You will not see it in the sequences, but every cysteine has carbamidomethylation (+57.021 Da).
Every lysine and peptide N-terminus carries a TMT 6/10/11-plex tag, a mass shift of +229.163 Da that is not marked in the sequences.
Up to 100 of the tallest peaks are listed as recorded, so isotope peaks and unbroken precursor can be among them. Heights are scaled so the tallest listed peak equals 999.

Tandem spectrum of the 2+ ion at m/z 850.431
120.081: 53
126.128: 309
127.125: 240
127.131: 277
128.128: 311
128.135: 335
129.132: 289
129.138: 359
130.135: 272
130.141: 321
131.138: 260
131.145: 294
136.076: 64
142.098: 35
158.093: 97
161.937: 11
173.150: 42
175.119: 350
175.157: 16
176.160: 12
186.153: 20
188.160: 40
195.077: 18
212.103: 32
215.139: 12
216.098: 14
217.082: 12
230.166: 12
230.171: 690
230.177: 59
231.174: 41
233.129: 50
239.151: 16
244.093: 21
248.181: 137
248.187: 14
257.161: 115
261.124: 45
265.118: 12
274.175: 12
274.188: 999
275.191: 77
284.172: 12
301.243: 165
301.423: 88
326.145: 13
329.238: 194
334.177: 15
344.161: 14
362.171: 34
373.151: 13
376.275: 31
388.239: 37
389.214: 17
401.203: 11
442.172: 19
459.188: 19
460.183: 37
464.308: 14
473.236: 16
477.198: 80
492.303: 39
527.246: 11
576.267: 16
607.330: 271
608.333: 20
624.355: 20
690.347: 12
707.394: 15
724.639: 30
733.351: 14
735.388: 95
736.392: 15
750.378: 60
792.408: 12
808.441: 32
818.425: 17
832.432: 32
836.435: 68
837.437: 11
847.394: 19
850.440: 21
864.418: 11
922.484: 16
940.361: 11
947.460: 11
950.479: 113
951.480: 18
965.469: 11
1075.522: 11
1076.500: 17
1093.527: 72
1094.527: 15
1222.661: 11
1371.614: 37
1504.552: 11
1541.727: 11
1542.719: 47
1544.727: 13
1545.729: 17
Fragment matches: 175.12 is y1 +R | 274.19 is y2 +V | 389.21 is y3 +D | 750.38 is y6 +PYT | 864.42 is y7 +N | 965.47 is y8 +T | 1093.53 is y9 +Q | 1371.61 is y11 +YD | 329.24 is b1 +V | 492.30 is b2 +Y | 607.33 is b3 +D | 735.39 is b4 +Q | 836.44 is b5 +T | 950.48 is b6 +N | 158.09 is y1-NH3 | 257.16 is y2-NH3 | 473.24 is y4-NH3 | 733.35 is y6-NH3 | 847.39 is y7-NH3 | 947.46 is y8-H2O | 1075.52 is y9-H2O | 1076.50 is y9-NH3 | 818.43 is b5-H2O | 301.24 is a1 | 464.31 is a2 | 707.39 is a4 | 808.44 is a5 | 922.48 is a6 | 212.10 is int(NP) | 216.10 is int(TN) | 217.08 is int(TD) | 233.13 is int(PY-CO) | 244.09 is int(DQ) | 261.12 is int(PY) | 265.12 is int(YT) | 344.16 is int(PYT-H2O) | 362.17 is int(PYT) | 477.20 is int(PYTD) | 576.27 is int(PYTDV) | 136.08 is imm(Y) | 230.17 is intact tag | 126.13 is reporter | 127.13 is reporter | 127.13 is reporter | 128.13 is reporter | 128.14 is reporter | 129.13 is reporter | 129.14 is reporter | 130.14 is reporter | 130.14 is reporter | 131.14 is reporter | 131.15 is reporter | 231.17 is intact tag iso1 | 275.19 is y2 iso1 | 608.33 is b3 iso1 | 736.39 is b4 iso1 | 837.44 is b5 iso1 | 951.48 is b6 iso1 | 1094.53 is y9 iso1
First choice: VYDQTNPYTDVR [99%]
PTMs: only the fixed ones
Elemental formula: C72[13C]4H115N18[15N]O25
Calculated monoisotopic mass: 1698.8416 Da
Matched intensity: 87%
Backbone bonds with an ion: 9 of 11
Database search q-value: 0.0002
From protein: Ubiquitin carboxyl-terminal hydrolase 24 (Usp24, B1AY13)
Protein positions: 2014-2025
Protein's organism: Mus musculus

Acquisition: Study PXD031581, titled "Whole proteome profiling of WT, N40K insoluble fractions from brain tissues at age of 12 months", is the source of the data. Source organism: Mus musculus. Sample details: run type: fraction series; material: hippocampus; time: 12 months of age; extract: RIPA-insoluble fraction (8 M urea, 2% SDS); tmt mix: wild type and N40K transgenic; fraction: 33. Protein cleavage by trypsin. Spectra were recorded on Q Exactive HF using HCD fragmentation.